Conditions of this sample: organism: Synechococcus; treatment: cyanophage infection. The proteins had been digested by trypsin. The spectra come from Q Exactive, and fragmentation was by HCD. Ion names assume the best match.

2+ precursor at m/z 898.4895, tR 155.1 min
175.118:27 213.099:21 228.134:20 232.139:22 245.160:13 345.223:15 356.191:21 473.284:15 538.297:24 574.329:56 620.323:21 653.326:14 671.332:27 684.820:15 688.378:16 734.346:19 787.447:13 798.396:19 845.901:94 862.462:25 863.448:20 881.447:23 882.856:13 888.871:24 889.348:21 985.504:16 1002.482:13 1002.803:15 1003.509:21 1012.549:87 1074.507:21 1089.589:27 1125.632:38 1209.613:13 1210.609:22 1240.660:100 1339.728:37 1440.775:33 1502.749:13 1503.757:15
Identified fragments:
y1+: 175.118
b3+: 228.134
y2+: 232.139
y3+: 345.223
b4+: 356.191
y4+: 473.284
b6-H2O+: 538.297
y5+: 574.329
b7-H2O+: 653.326
b7+: 671.332
y9+: 1012.549
y10+: 1125.632
y11+: 1240.660
y12+: 1339.728
y13+: 1440.775
Matches:
1) LGGQTVDLNPQVTQLGR (prob. 0.99)
Mass error: +3.1 ppm
Matched intensity: 50%
Bonds covered: 11 of 16
Residues whose order the peaks leave open: L1-G3, N9-V12